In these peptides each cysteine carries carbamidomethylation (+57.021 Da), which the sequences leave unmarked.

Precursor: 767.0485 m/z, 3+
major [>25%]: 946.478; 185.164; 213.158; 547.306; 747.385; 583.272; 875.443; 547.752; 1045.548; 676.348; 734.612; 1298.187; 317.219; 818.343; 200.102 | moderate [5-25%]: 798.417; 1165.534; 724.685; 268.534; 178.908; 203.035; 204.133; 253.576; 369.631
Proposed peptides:
#1 VIIYDDEYTAAVAQAETELGK | highly likely, 90%
Mods: none
Share of listed intensity explained: 64%
Backbone bonds with an ion: 9 of 20
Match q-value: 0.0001
Order taken from the database: V1-I2, I3-A11, T17-E18, G20-K21
Explained peaks:
185.16  a2
200.10  internal-AQ
204.13  y2
213.16  b2
317.22  y3
547.31  y5
676.35  y6
747.39  y7
875.44  y8
946.48  y9
1045.55  y10
1165.53  b10-H2O

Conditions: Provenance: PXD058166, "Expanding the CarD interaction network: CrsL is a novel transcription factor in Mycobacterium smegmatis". The sample was obtained from Mycolicibacterium smegmatis. Sample details: material: cells; genotype: ApeB-FLAG; treatment: anhydrotetracycline induction; dose: 10 ng/mL anhydrotetracycline; time: stationary phase (24 h); medium: Middlebrook 7H9 with 0.2% glycerol and 0.05% Tween 80; extract: anti-FLAG immunoprecipitation eluate. Proteolysis was carried out with trypsin. For these measurements the instrument was Orbitrap Fusion Lumos and fragmentation was done by HCD.